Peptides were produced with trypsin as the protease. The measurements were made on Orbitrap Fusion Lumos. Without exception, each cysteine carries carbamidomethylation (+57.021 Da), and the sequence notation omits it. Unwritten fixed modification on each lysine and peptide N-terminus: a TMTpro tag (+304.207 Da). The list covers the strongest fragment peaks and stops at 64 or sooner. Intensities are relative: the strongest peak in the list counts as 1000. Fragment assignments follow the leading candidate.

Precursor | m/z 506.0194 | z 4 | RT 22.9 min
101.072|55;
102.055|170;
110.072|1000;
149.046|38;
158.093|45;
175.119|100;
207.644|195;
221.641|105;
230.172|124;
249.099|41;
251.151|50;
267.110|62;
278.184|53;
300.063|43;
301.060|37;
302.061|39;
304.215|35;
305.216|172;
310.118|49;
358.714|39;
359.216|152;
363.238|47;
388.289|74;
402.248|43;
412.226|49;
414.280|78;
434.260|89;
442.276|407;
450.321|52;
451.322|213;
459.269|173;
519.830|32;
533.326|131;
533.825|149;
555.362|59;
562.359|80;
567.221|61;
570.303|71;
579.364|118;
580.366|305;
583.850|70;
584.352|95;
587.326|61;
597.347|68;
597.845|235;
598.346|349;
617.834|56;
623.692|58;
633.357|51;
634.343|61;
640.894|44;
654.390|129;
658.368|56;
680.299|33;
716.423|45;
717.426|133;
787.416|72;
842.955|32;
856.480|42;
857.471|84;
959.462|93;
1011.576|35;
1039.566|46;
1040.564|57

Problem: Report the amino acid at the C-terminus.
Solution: It is arginine (R).

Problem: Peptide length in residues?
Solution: It contains 17 residues.

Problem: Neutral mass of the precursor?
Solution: Taking the proton mass 1.00728 off the m/z and then multiplying by 4 gives 2020.048 Da.

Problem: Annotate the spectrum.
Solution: {"y1": 175.119, "y4": 402.248, "y5": 459.269, "y6": 587.326, "y7": 658.368, "y8": 787.416, "y10": 959.462, "b1": 442.276, "b1^2+": 221.641, "b2": 555.362, "b2^2+": 278.184, "b4^2+": 363.238, "b9^2+": 617.834, "b9^3+": 412.226, "y1-NH3": 158.093, "y6-NH3": 570.303, "a1": 414.280, "int HGD": 310.118, "imm Q": 101.072, "imm E": 102.055, "imm H": 110.072, "tag ion": 305.216}

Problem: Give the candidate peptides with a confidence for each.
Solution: {"HLLGAEHGDEAQGGGLR": "secure"}

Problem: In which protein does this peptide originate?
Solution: WD repeat-containing protein 18 (Wdr18, Q4VBE8), residues 342 to 358.